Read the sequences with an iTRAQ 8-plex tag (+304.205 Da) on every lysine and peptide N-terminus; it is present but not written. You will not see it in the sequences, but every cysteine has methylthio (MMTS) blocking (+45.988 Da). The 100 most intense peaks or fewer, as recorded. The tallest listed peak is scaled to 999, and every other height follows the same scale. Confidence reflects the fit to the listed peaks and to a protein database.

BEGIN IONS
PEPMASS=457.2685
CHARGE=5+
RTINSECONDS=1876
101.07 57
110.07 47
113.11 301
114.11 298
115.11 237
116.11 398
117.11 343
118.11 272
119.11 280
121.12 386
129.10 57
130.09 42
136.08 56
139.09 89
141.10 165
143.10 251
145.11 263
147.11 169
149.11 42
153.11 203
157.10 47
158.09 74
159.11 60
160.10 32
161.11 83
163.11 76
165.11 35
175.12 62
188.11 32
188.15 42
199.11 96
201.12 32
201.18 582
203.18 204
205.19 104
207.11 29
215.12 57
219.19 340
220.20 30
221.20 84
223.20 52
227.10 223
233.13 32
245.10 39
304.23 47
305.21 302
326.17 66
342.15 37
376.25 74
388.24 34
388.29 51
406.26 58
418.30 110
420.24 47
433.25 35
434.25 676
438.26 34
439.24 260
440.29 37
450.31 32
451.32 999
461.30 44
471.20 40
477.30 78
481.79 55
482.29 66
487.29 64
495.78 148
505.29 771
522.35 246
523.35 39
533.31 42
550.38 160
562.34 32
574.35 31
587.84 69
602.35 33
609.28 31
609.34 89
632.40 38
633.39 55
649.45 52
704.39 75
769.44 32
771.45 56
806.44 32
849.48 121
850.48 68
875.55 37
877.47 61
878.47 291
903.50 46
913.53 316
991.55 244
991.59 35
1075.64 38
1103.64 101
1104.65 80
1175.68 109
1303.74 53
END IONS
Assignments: 451.32 y1 +K; 550.38 y2 +V; 649.45 y3 +V; 875.55 y5 +PE; 434.25 b1 +E; 505.29 b2 +A; 602.35 b3 +P; 704.39 b7(2+); 406.26 a1; 477.30 a2; 574.35 a3; 342.15 internal PPM(+15.99); 806.44 internal PM(+15.99)EK; 305.21 tag ion; 113.11 tag reporter; 114.11 tag reporter; 115.11 tag reporter; 116.11 tag reporter; 117.11 tag reporter; 118.11 tag reporter; 119.11 tag reporter; 121.12 tag reporter
Possible identities:
1. EAPPM(+15.99)EKPEVVK (99%)
PTMs: oxidation on M5
Elemental formula: C81[13C]21H172N23[15N]3O29S
Matched intensity: 44%
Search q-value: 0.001
Protein: Small ribosomal subunit protein uS19 (RPS15, P62841)
Residues: 66-77
Organism: Homo sapiens
Precursor neutral mass: 2281.306 Da

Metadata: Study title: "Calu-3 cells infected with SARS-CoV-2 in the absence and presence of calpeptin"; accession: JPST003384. Organism: Homo sapiens. Experimental condition: strain: Calu-3; material: cells. The protein sample was treated with trypsin for digestion. The spectra were recorded on TripleTOF 5600.